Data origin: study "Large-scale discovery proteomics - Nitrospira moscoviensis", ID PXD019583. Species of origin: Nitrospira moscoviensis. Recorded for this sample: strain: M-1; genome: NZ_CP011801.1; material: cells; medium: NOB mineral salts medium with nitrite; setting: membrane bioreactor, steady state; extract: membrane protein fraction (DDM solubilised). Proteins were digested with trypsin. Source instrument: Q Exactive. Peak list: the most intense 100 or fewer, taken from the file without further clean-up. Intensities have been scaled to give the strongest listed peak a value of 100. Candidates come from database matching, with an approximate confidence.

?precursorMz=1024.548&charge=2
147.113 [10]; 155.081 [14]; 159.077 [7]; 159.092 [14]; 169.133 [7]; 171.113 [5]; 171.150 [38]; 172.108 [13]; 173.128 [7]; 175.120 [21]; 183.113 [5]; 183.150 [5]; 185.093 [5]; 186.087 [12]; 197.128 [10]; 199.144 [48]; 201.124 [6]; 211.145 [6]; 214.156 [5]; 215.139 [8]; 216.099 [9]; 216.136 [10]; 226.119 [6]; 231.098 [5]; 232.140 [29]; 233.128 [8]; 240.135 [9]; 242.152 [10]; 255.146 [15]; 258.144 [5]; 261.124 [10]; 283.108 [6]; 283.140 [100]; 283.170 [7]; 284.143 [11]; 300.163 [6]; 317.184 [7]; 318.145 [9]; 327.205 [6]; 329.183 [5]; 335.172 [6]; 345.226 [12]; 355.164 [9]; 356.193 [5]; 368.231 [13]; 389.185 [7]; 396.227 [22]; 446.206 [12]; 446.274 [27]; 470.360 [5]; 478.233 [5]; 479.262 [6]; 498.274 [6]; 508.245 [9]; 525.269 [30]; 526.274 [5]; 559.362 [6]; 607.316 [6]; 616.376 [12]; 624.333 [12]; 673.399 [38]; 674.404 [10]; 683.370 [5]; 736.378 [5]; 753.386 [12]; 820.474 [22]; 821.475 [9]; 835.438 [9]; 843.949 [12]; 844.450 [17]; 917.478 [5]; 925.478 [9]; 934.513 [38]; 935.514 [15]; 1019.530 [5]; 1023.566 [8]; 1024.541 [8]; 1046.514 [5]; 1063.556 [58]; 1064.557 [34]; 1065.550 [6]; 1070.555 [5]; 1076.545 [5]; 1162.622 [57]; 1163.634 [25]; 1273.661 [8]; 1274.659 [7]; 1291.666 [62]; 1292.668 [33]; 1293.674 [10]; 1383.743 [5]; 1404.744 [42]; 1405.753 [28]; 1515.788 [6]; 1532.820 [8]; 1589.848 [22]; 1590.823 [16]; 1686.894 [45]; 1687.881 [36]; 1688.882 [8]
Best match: VVYPGQLEVENFGGITLGR 0.99
Modifications: none | Molecular formula: C93H146N24O28 | Explained intensity: 75% | Backbone bonds with an ion: 17 of 18 | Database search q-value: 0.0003 | Protein match: Uncharacterized protein (NITMOv2_2998, A0A0K2GEN2) | Position in protein: 66-84 | Species: Nitrospira moscoviensis | Residues whose order the peaks leave open: none
Peak labels:
* 155.081 = int(PG)
* 171.113 = int(GI)
* 171.150 = a2
* 175.120 = y1
* 186.087 = int(GQ)
* 197.128 = int(IT-H2O)
* 199.144 = b2
* 214.156 = int(QL-CO)
* 215.139 = int(IT)
* 232.140 = y2
* 233.128 = int(YP-CO)
* 242.152 = int(QL)
* 261.124 = int(YP)
* 283.140 = int(PGQ)
* 284.143 = int(PGQ) 13C
* 318.145 = int(YPG)
* 329.183 = int(GGIT)
* 345.226 = y3
* 396.227 = int(PGQL)
* 446.206 = int(YPGQ)
* 446.274 = y4
* 498.274 = b5-H2O
* 525.269 = int(PGQLE)
* 526.274 = int(PGQLE) 13C
* 559.362 = y5
* 616.376 = y6
* 624.333 = int(PGQLEV)
* 673.399 = y7
* 674.404 = y7 13C
* 820.474 = y8
* 821.475 = y8 13C
* 835.438 = y16-NH3(2+)
* 843.949 = y16(2+)
* 844.450 = y16(2+) 13C
* 917.478 = y9-NH3
* 925.478 = y17(2+)
* 934.513 = y9
* 935.514 = y9 13C
* 1024.541 = precursor(2+)
* 1046.514 = y10-NH3
* 1063.556 = y10
* 1064.557 = y10 13C
* 1162.622 = y11
* 1163.634 = y11 13C
* 1273.661 = y12-H2O
* 1274.659 = y12-H2O 13C
* 1291.666 = y12
* 1292.668 = y12 13C
* 1293.674 = y12 13C2
* 1404.744 = y13
* 1405.753 = y13 13C
* 1515.788 = y14-NH3
* 1532.820 = y14
* 1589.848 = y15
* 1686.894 = y16